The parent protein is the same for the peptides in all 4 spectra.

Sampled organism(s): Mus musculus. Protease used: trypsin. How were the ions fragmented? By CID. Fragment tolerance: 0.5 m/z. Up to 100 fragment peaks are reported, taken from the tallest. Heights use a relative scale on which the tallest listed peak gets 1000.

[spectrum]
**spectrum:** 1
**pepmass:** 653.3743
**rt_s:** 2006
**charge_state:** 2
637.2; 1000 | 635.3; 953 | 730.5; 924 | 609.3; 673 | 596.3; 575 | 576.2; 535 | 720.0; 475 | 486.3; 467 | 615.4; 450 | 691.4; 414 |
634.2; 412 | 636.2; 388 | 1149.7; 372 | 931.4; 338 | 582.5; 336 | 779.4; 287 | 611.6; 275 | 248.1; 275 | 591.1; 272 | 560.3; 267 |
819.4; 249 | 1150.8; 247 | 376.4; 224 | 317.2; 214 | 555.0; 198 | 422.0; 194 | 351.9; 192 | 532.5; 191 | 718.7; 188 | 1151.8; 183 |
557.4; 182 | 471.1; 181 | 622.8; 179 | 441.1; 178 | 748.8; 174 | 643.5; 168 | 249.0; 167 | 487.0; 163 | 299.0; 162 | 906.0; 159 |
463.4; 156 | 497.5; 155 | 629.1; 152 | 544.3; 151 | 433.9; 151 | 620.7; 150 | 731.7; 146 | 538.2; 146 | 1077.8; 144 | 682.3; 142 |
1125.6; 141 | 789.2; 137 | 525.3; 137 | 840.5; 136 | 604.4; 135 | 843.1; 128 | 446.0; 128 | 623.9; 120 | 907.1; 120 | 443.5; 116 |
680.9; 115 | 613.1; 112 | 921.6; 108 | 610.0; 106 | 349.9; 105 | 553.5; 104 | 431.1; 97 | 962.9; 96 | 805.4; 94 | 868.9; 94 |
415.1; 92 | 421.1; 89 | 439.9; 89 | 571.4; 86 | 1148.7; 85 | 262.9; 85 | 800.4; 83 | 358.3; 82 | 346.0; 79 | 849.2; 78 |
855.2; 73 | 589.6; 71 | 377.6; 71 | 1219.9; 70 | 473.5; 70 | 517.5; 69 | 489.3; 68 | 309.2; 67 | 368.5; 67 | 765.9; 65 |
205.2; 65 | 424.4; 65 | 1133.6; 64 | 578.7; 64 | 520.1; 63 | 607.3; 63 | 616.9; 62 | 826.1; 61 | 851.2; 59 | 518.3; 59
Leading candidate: [+229.1629]-QQEDISK[+229.1629]
Probability correct: 95%
Peak assignments: 358.3 is b1; 376.4 is y1; 463.4 is y2; 486.3 is b2; 576.2 is y3; 615.4 is b3; 691.4 is y4; 730.5 is b4

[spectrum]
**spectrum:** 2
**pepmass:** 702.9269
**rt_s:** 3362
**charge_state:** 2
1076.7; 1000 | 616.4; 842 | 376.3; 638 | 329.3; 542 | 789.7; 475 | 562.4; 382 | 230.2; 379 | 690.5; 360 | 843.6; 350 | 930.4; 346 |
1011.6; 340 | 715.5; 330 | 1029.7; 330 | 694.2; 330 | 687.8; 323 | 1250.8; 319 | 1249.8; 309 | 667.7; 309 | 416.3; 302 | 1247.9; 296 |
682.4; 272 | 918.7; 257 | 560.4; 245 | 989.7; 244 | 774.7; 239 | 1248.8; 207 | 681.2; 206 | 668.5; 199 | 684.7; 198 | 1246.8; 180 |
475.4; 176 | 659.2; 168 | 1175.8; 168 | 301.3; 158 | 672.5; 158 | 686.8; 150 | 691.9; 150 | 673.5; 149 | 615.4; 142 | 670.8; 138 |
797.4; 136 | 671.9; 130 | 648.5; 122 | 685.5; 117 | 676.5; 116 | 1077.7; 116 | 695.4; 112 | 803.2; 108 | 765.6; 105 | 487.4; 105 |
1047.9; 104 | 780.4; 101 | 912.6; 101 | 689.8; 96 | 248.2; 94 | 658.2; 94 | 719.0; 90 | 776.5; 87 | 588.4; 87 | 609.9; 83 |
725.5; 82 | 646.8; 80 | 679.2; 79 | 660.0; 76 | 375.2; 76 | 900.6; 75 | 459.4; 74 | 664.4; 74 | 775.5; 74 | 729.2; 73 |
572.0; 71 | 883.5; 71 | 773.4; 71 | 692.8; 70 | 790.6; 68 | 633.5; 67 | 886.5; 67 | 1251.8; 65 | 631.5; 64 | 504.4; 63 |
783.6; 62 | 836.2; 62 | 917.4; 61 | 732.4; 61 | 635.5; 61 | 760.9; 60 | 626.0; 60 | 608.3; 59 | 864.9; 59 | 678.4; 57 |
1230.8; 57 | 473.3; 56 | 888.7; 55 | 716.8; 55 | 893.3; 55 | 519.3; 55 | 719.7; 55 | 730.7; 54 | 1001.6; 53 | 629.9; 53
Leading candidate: [+229.1629]-VSAEVQSVK[+229.1629]
Probability correct: 99%
Peak assignments: 301.3 is a1; 329.3 is b1; 376.3 is y1; 416.3 is b2; 459.4 is a3; 475.4 is y2; 487.4 is b3; 562.4 is y3; 616.4 is b4; 672.5 is y4-H2O; 690.5 is y4; 694.2 is p-H2O²⁺; 715.5 is b5; 789.7 is y5; 790.6 is y5+i; 843.6 is b6; 900.6 is y6-H2O; 912.6 is b7-H2O; 918.7 is y6; 989.7 is y7; 1001.6 is a8; 1011.6 is b8-H2O; 1029.7 is b8; 1076.7 is y8; 1077.7 is y8+i

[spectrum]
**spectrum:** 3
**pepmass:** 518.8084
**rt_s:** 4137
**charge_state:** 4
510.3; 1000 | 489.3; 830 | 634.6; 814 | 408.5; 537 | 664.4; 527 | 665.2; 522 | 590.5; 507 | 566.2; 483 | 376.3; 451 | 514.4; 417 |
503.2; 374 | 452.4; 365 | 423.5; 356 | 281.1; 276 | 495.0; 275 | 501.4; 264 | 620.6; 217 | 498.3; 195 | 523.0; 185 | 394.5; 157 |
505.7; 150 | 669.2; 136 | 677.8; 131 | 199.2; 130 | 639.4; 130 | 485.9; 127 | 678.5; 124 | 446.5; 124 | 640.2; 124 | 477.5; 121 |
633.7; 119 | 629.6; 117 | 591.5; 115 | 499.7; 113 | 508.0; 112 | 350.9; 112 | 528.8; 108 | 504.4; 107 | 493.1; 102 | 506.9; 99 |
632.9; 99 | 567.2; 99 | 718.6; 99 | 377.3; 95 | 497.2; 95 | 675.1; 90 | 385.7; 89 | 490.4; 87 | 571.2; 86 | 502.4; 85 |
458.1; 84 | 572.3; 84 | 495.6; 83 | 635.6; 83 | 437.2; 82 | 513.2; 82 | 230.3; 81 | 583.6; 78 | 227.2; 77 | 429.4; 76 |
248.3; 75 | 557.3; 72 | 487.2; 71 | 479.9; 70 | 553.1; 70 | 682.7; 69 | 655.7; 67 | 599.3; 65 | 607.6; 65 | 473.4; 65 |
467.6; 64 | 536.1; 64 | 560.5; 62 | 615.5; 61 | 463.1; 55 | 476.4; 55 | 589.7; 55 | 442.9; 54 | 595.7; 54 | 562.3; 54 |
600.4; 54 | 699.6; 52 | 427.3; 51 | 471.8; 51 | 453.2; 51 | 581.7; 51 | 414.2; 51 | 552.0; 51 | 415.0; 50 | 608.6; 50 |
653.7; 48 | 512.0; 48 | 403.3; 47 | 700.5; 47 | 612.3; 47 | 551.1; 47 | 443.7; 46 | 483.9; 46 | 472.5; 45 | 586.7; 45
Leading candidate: [+229.1629]-LK[+229.1629]DWEHSQTLK[+229.1629]
Probability correct: 99%
Peak assignments: 376.3 is y1; 377.3 is y1+i; 408.5 is b3²⁺; 423.5 is b6³⁺; 489.3 is y2; 490.4 is y2+i; 501.4 is b4²⁺; 514.4 is p-H2O⁴⁺; 566.2 is b5²⁺; 590.5 is y3; 591.5 is y3+i; 629.6 is y8²⁺; 634.6 is b6²⁺; 718.6 is y4

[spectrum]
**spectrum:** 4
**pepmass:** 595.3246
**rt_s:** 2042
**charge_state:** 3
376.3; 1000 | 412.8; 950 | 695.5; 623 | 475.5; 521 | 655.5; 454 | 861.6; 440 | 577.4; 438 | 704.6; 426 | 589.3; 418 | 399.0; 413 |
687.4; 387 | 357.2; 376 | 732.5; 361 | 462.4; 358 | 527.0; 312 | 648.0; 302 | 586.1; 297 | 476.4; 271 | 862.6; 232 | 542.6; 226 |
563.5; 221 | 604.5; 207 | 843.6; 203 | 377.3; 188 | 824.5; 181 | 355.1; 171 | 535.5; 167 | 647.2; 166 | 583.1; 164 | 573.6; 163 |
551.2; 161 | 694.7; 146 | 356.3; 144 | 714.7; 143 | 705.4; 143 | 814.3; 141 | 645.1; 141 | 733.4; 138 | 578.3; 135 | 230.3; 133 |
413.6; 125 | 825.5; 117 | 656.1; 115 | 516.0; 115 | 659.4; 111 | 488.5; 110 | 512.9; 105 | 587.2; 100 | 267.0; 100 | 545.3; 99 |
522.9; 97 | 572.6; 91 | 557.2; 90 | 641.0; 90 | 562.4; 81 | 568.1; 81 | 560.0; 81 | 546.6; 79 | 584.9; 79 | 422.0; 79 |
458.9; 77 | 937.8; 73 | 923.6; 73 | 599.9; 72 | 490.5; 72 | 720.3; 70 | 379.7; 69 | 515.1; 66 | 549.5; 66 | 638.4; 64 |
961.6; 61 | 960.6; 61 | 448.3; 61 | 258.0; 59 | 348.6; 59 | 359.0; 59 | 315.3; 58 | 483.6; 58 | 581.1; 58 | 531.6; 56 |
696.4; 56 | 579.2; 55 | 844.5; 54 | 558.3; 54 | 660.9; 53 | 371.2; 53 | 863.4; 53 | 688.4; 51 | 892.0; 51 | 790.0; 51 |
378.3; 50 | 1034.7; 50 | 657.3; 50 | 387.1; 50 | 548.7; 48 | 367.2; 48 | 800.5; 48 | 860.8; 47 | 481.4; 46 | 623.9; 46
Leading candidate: [+229.1629]-EEQAHVEQEVK[+229.1629]
Probability correct: 99%
Peak assignments: 376.3 is y1; 377.3 is y1+i; 412.8 is b5²⁺; 462.4 is b6²⁺; 475.5 is y2; 527.0 is b7²⁺; 549.5 is y7²⁺; 584.9 is y8²⁺; 589.3 is p-H2O³⁺; 604.5 is y3; 655.5 is b9²⁺; 659.4 is a4; 687.4 is b4; 688.4 is b4+i; 732.5 is y4; 733.4 is y4+i; 824.5 is b5; 825.5 is b5+i; 861.6 is y5; 862.6 is y5+i; 923.6 is b6; 960.6 is y6

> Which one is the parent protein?
Macrophage scavenger receptor types I and II (Msr1, P30204).

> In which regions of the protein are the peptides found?
QQEDISK (212-218), VSAEVQSVK (226-234), EEQAHVEQEVK (235-245), LKDWEHSQTLK (260-270).

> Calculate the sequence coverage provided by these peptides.
They cover 8% of the protein, 38 of its 458 residues.